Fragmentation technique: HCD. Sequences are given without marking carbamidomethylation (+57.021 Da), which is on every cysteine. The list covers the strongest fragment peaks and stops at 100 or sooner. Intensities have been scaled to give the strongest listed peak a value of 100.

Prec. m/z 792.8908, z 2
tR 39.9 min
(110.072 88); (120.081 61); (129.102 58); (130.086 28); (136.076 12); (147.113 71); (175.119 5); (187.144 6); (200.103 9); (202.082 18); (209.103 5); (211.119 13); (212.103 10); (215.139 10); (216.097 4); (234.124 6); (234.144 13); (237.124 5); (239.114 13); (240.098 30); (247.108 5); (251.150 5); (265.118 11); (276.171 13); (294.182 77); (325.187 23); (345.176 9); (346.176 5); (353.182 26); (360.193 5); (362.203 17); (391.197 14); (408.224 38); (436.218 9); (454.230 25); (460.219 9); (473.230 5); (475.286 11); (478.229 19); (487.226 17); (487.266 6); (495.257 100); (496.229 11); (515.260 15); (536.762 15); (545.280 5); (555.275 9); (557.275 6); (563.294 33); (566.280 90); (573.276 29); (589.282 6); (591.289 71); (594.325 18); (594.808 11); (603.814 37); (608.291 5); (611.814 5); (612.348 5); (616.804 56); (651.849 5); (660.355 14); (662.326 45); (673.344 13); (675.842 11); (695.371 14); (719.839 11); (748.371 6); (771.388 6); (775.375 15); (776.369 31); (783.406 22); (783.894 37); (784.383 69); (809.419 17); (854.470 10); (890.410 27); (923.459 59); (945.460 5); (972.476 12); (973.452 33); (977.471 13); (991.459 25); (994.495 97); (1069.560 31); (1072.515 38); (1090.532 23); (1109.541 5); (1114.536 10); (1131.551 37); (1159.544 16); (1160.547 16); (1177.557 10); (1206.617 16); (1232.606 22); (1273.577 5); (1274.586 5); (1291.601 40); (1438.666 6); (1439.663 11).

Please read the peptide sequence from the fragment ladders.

Precursor record: m/z 792.8908 | charge 2+ | neutral mass 1583.767 Da.

From a start of water plus a proton (19.018), the y ions read from the C-terminal end:
y1 147.113: +128.095 = K
y2 294.182: +147.069 = F
y3 408.224: +114.042 = N
y4 495.257: +87.033 = S
y5 594.325: +99.068 = V
y6 695.371: +101.046 = T
y7 809.419: +114.048 = N
y8 923.459: +114.040 = N
y9 994.495: +71.036 = A
y10 1131.551: +137.056 = H
y11 1232.606: +101.055 = T
Whole peptide (MH+) minus the last y ion: 352.17 = a stretch that the mass alone does not identify

b ladder from the N-terminus, baseline proton = 1.007:
b? 240.098: +239.091 = a stretch that the mass alone does not identify
b? 353.182: +113.084 = L/I
b? 454.230: +101.048 = T
b? 591.289: +137.059 = H
b? 662.326: +71.037 = A
b? 776.369: +114.043 = N
b? 890.410: +114.041 = N
b? 991.459: +101.049 = T
b? 1090.532: +99.073 = V
b? 1177.557: +87.025 = S
b? 1291.601: +114.044 = N
b? 1438.666: +147.065 = F
From the final b ion to the full peptide (MH+, water subtracted): 128.10 = K

Sequence with mass gaps: {239.091}LTHANNTVSNFK. Read L as L or I.

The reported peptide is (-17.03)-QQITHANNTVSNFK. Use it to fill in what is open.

(-17.03)-QQ accounts for the 239.091 gap (calc. 239.091).
Peptide mass: 1583.769 Da (calculated).

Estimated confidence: 0.99
Peak identities: {"110.072": "imm(H)", "120.081": "imm(F)", "129.102": "y1-H2O", "130.086": "y1-NH3", "147.113": "y1", "187.144": "int. IT-CO", "202.082": "int. SN", "209.103": "int. HA", "211.119": "int. TH-CO", "212.103": "a2", "215.139": "int. IT", "216.097": "int. NT", "239.114": "int. TH", "240.098": "b2", "276.171": "y2-H2O", "294.182": "y2", "325.187": "a3", "353.182": "b3", "391.197": "y3-NH3", "408.224": "y3", "436.218": "b4-H2O", "454.230": "b4", "478.229": "y4-NH3", "487.226": "b9-H2O++", "495.257": "y4", "496.229": "b9++", "536.762": "b10-H2O++", "557.275": "y10-H2O++", "563.294": "a5", "566.280": "y10++", "573.276": "b5-H2O", "589.282": "b11++", "591.289": "b5", "594.325": "y5", "608.291": "y11-NH3++", "616.804": "y11++", "662.326": "b6", "673.344": "y12++", "695.371": "y6", "719.839": "b13++", "748.371": "a7", "776.369": "b7", "783.894": "precursor-H2O++", "784.383": "precursor-NH3++", "809.419": "y7", "890.410": "b8", "923.459": "y8", "973.452": "b9-H2O", "977.471": "y9-NH3", "991.459": "b9", "994.495": "y9", "1072.515": "b10-H2O", "1090.532": "b10", "1114.536": "y10-NH3", "1131.551": "y10", "1159.544": "b11-H2O", "1160.547": "b11-H2O M+1", "1177.557": "b11", "1232.606": "y11", "1274.586": "b12-NH3", "1291.601": "b12", "1438.666": "b13"}